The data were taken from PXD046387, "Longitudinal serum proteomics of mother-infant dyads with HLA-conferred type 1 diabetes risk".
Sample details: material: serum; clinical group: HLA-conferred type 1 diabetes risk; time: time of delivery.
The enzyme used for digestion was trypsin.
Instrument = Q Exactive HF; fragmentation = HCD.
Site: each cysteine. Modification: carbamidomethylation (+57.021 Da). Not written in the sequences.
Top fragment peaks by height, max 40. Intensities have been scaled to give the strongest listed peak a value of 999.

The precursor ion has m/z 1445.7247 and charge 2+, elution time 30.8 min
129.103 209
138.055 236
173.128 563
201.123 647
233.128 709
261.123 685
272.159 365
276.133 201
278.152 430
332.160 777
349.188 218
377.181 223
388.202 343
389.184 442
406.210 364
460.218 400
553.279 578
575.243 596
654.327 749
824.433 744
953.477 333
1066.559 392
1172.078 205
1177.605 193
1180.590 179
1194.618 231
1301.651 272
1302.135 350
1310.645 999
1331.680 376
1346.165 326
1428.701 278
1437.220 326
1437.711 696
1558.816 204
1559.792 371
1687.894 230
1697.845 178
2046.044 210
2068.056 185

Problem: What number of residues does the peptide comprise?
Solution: Number of residues: 25.

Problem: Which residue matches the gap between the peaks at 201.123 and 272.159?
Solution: Gap of 71.036 observed, consistent with residue mass 71.037 for alanine (A).

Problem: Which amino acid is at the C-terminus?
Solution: Lysine [K].

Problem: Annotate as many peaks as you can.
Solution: 278.152 = y2 | 406.210 = y3 | 553.279 = y4 | 654.327 = y5 | 824.433 = y7 | 953.477 = y8 | 1066.559 = y9 | 1194.618 = y10 | 1331.680 = y11 | 1558.816 = y13 | 201.123 = b2 | 272.159 = b3 | 129.103 = y1-H2O | 261.123 = y2-NH3 | 388.202 = y3-H2O | 389.184 = y3-NH3 | 1428.701 = b13-NH3 | 173.128 = a2 | 1437.220 = precursor-NH3²⁺ | 276.133 = int(FQ) | 332.160 = int(APY) | 377.181 = int(TFQ) | 460.218 = int(PYAQ) | 575.243 = int(PYAQD) | 1437.711 = precursor-NH3²⁺ 13C

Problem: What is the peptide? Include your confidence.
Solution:
1. SLAPYAQDTQEKLNHQLEGLTFQMK (confident)

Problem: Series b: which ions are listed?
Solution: b2 and b3.

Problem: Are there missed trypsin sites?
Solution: Count: 1. Location: after K12.

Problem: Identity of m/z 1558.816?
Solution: The peak at m/z 1558.816 comes from y13, that is, the last 13 residues (LNHQLEGLTFQMK), charge 1+.